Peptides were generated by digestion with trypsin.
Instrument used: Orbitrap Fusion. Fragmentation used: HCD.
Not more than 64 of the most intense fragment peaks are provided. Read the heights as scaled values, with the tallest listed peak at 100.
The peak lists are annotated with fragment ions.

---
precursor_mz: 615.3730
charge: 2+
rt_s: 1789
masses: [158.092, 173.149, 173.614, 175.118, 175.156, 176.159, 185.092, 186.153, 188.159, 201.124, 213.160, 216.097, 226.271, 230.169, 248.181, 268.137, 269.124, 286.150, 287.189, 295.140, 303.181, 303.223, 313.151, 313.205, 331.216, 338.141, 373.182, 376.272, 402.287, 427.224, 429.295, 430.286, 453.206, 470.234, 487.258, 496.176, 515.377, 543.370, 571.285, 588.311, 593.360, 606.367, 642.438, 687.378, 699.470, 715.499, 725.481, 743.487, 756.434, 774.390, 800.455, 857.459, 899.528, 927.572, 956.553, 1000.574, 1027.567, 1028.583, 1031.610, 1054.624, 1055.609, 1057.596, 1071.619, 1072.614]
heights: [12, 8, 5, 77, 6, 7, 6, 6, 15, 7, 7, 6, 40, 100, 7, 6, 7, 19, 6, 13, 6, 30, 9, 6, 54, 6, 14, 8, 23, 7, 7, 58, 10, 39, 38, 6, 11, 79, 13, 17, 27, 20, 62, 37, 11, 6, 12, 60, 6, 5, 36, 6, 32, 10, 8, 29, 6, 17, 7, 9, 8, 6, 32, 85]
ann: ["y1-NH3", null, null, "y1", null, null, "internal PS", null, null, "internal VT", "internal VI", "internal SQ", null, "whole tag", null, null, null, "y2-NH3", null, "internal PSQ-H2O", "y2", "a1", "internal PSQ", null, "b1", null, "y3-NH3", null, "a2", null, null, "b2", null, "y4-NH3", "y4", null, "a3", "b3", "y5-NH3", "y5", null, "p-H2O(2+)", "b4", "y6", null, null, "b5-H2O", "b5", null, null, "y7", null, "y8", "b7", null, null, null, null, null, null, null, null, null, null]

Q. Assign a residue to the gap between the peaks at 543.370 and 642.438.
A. The gap equals 99.068 and corresponds to valine (V), which has a residue mass of 99.068.

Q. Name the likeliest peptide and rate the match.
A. {"[+229.1629]-TVIVTPSQR": "99%"}

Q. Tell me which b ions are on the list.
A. b1, b2, b3, b4, b5 and b7.

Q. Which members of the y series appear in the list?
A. y1, y2, y4, y5, y6, y7 and y8.